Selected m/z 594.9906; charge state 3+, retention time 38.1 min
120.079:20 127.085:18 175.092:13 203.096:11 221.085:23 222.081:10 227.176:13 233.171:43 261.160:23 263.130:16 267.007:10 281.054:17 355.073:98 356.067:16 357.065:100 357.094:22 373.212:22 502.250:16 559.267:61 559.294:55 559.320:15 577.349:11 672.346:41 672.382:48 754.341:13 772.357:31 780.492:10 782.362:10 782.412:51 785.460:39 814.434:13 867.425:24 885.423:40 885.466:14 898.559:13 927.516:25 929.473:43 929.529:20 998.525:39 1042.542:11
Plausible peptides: {"AMEPIETIILLGEPTR": "probable, 90%"}
Modifications: none
Molecular formula: C79H135N19O25S
Calculated monoisotopic mass: 1781.9597 Da
Error: -5.5 ppm
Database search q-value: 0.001
Protein: HAD hydrolase family (X801_09144, A0A1S8WL38)
Position in protein: 154-169
Protein's organism: Opisthorchis viverrini
Residues whose order the peaks leave open: A1-T7, P14-R16
Ion assignments:
ion	m/z
y(3) +PTR	373.212
y(4) +E	502.250
y(5) +G	559.294
y(6) +L	672.382
y(7) +L	785.460
y(8) +I	898.559
b(7)	772.357
b(8) +I	885.423
b(9) +I	998.525
y(14)-NH3++	782.412
b(7)-H2O	754.341
b(8)-H2O	867.425
a(2)	175.092

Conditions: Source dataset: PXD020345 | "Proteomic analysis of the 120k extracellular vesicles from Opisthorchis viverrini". Sample from Opisthorchis viverrini. For digestion, trypsin was used. The peptides were measured on TripleTOF 6600.